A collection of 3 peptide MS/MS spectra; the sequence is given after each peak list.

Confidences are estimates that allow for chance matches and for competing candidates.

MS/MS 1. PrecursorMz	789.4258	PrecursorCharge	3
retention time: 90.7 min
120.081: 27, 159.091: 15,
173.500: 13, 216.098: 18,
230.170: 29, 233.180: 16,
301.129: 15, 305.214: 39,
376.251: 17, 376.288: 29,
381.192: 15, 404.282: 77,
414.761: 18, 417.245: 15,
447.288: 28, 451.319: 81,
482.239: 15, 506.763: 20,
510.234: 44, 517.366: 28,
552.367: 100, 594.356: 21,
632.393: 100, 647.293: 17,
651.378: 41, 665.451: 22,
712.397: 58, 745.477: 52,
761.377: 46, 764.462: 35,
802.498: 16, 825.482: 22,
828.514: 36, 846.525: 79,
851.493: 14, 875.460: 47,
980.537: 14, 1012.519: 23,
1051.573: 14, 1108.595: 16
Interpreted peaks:
552.367  y2
451.319  y1
651.378  b4
305.214  whole tag
764.462  b5
447.288  b2
120.081  imm. F
665.451  y3
825.482  y4
594.356  b3
376.251  b1
1108.595  b9
851.493  b6
980.537  b7
1051.573  b8
Assignment: [+304.2071]-AAFGLSEAGFNTAC[+57.0215]LTK[+304.2071], probability 99%
Mods: a TMTpro tag on the N-terminus, carbamidomethylation on C14 and a TMTpro tag on K17
Elemental formula: C93[13C]14H170N22[15N]4O31S
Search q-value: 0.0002
Probably mixed in: [+304.2071]-VIDLTPPWEHYC[+57.0215]TK[+304.2071] (3+, m/z 789.76): b2 517.366, b3 632.393, y3 712.397, b4 745.477, b5 846.525, y4 875.460, y5 1012.519

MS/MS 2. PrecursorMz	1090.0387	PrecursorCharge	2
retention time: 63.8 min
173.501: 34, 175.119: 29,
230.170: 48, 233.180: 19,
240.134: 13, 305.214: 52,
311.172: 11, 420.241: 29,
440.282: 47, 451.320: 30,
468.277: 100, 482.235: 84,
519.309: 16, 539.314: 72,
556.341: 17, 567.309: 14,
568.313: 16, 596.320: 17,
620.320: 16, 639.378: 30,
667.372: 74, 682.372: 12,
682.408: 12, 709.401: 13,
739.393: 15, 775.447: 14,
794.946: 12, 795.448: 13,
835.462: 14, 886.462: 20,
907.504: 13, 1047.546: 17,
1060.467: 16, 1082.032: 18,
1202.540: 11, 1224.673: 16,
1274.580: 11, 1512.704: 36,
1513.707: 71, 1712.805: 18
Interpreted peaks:
468.277  b1
482.235  y4
667.372  b3
539.314  b2
305.214  whole tag
440.282  a1
1512.704  y16
639.378  a3
175.119  y1
1060.467  y10
835.462  b5
240.134  internal-PAA
1202.540  y12
311.172  internal-PAAA
Assignment: [+304.2071]-YAQPAAAAAAAAYSDSYGR, probability 90%
Mods: a TMTpro tag on the N-terminus
Elemental formula: C90[13C]7H144N24[15N]2O31
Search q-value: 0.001

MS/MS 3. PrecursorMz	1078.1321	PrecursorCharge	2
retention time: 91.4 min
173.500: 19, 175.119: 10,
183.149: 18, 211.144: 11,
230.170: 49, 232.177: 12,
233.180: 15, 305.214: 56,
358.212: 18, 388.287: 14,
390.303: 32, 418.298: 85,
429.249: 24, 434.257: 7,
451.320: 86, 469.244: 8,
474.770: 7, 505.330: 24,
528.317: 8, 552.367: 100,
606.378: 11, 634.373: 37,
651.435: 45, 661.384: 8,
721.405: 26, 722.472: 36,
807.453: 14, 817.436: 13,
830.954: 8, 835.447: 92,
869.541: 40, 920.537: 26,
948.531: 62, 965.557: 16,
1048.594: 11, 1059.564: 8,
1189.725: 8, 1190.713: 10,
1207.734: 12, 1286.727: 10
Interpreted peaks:
552.367  y2
835.447  b5
451.320  y1
418.298  b1
948.531  b6
305.214  whole tag
651.435  y3
869.541  y5
634.373  b3
722.472  y4
390.303  a1
920.537  a6
721.405  b4
505.330  b2
429.249  internal-PIFA
183.149  internal-PI-CO
358.212  internal-PIF
807.453  a5
817.436  b5-H2O
1207.734  y8
606.378  a3
211.144  internal-PI
1190.713  y8-NH3
1286.727  b9
528.317  internal-PIFAV
1059.564  b7-NH3
1189.725  y8-H2O
Assignment: [+304.2071]-LSESNIQPIFAVTK[+304.2071], probability 99%
Mods: a TMTpro tag on the N-terminus and a TMTpro tag on K14
Elemental formula: C86[13C]14H165N19[15N]4O28
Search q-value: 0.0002

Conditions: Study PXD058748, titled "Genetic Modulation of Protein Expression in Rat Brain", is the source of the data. The sample was prepared from Rattus norvegicus. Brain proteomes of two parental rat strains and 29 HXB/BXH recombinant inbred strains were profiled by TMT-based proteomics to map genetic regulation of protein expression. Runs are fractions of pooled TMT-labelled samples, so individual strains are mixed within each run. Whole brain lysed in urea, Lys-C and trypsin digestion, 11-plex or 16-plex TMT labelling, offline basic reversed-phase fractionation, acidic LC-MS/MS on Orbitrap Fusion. The digesting enzyme was trypsin. Acquired on Orbitrap Fusion with HCD.